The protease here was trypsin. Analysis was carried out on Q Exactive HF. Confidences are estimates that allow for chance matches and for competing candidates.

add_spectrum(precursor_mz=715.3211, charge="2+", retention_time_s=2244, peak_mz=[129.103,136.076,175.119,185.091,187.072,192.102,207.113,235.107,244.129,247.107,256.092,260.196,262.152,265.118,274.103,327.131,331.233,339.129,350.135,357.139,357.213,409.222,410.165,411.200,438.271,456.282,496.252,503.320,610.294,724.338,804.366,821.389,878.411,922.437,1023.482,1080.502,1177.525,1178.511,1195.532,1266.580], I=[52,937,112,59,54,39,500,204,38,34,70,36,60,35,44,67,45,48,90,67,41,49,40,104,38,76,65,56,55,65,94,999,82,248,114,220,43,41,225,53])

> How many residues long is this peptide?
It has 13 residues.

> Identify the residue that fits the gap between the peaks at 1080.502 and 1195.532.
Observed difference: 115.030. Matching residue: asparagine (N) with deamidation. Residue mass: 115.027.

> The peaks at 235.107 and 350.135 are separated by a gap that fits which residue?
Peak-to-peak difference 115.028; matches asparagine (N) with deamidation, residue mass 115.027.

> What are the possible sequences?
YAN(deam)GTTPNNSFSR (99%)

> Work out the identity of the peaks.
136.08: imm. Y | 175.12: y1 | 187.07: internal-AN(deam) | 207.11: a2 | 235.11: b2 | 256.09: internal-N(deam)GT-H2O | 262.15: y2 | 274.10: internal-N(deam)GT | 350.14: b3 | 409.22: y3 | 411.20: y7 2+ | 496.25: y4 | 610.29: y5 | 724.34: y6 | 804.37: y7-NH3 | 821.39: y7 | 922.44: y8 | 1023.48: y9 | 1080.50: y10 | 1177.53: y11-H2O | 1178.51: y11-NH3 | 1195.53: y11 | 1266.58: y12

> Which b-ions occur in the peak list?
b2 and b3.

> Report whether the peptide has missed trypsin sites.
None were missed.